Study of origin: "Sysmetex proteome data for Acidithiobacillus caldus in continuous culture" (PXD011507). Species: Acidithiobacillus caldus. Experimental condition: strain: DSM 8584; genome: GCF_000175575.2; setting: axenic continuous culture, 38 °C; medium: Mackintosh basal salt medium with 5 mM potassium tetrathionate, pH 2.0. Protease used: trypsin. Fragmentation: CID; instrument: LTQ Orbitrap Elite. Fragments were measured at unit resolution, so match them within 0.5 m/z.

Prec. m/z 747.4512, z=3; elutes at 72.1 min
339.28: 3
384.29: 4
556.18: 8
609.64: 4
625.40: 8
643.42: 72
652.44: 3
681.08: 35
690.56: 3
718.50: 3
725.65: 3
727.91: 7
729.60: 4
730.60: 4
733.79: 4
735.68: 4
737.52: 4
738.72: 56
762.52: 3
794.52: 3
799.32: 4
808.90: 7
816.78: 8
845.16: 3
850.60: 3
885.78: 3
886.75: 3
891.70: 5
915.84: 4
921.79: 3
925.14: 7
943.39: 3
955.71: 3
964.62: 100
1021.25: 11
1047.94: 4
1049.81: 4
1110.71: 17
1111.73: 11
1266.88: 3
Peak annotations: 339.28 [y3-H2O+], 625.40 [y6+], 643.42 [y18+++], 681.08 [y19+++], 690.56 [b13++], 762.52 [y7+], 885.78 [b17++], 915.84 [y17++], 1266.88 [b12+]
Candidate: SIIPAYLRPAAILVHPGNPLK 0.90
Calculated mass: 2239.3205 Da
Share of listed intensity explained: 31%
From protein: ABC transporter substrate-binding protein (BAE27_04020, A0A1E7YPL4)
Measured neutral mass: 2239.332 Da